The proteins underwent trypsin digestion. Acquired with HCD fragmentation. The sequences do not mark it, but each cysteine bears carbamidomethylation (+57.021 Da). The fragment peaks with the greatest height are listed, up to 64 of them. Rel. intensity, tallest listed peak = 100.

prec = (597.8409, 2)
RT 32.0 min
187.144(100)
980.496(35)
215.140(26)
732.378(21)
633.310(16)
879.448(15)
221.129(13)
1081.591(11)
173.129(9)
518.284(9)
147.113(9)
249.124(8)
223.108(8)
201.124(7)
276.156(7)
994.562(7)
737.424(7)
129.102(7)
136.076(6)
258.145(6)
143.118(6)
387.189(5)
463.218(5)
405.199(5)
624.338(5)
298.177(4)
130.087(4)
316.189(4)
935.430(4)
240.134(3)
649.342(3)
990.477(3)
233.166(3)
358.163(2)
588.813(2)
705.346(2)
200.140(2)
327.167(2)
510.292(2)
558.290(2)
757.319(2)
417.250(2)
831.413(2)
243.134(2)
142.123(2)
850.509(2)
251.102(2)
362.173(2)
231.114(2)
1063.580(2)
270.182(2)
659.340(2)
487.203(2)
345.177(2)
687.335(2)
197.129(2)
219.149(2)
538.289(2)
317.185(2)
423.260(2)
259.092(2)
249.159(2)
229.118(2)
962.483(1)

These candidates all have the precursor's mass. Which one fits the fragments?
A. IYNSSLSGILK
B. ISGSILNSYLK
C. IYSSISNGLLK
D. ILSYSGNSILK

Best fit: B
Matching b and y ions: 2 for A, 11 for B, 3 for C and 3 for D.

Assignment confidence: confident
Fragment ions: 1081.591 (y10), 173.129 (a2), 147.113 (y1), 201.124 (b2), 994.562 (y9), 737.424 (y6), 129.102 (y1-H2O), 136.076 (imm(Y)), 258.145 (b3), 624.338 (y5), 130.087 (y1-NH3), 240.134 (b3-H2O), 327.167 (b4-H2O), 510.292 (y4), 417.250 (y7-NH3^2), 850.509 (y7), 1063.580 (y10-H2O), 345.177 (b4), 317.185 (a4), 423.260 (y3)
Looks chimeric with: TLTFVDLEEK/2 at m/z 597.82, with 215.140 (b2), 276.156 (y2), 316.189 (b3), 405.199 (y3), 518.284 (y4), 633.310 (y5), 732.378 (y6), 879.448 (y7), 980.496 (y8)